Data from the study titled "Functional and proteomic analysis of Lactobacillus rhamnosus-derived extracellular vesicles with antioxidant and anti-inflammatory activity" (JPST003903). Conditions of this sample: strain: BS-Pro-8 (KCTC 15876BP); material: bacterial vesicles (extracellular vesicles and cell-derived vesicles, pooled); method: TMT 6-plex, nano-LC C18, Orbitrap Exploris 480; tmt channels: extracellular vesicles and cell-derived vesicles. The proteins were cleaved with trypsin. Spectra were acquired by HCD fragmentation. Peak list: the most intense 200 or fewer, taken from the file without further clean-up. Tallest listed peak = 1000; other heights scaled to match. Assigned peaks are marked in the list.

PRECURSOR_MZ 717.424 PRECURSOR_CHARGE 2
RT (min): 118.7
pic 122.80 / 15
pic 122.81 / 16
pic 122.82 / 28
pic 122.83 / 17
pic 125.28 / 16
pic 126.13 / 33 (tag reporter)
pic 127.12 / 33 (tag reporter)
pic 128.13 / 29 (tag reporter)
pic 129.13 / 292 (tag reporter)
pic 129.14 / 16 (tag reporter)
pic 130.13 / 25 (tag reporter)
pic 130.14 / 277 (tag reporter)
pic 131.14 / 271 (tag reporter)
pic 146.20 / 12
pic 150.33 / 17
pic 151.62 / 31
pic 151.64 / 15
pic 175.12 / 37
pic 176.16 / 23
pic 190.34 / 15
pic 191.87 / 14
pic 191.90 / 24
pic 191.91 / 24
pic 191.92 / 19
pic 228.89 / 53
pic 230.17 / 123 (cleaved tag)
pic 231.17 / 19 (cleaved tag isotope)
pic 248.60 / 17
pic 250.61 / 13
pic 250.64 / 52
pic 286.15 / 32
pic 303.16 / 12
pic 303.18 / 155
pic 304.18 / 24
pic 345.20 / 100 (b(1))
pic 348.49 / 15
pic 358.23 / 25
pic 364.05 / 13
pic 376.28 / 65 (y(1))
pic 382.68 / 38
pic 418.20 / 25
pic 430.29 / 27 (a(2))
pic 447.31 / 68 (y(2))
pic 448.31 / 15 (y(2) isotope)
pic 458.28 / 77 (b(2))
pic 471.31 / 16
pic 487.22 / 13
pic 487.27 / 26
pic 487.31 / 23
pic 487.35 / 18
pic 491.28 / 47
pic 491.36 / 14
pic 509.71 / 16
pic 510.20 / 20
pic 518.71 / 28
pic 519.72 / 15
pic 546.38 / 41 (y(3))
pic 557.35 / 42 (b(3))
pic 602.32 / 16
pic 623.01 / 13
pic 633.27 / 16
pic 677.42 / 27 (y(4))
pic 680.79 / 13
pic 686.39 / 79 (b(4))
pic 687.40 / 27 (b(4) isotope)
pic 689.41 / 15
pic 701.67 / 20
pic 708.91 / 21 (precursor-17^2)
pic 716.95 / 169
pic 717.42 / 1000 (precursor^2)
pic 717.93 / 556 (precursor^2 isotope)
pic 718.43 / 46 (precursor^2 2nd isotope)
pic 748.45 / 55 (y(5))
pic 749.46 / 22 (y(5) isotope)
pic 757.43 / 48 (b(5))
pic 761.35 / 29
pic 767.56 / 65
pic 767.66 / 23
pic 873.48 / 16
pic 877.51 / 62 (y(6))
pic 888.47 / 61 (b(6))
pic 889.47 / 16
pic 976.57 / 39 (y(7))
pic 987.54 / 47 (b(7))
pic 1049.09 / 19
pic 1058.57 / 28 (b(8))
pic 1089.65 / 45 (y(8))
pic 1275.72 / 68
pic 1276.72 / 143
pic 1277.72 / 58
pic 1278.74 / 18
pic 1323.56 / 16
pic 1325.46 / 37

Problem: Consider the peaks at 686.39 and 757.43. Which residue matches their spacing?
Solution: The gap amounts to 71.04; the matching residue is alanine (A) at residue mass 71.04.

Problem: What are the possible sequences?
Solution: [TMT6plex]-DLVEAMVAK[TMT6plex] (99%)

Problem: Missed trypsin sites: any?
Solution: No missed sites.

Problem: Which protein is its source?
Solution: Endolytic murein transglycosylase (mltG, A0AAP8LWQ8), residues 220 to 228.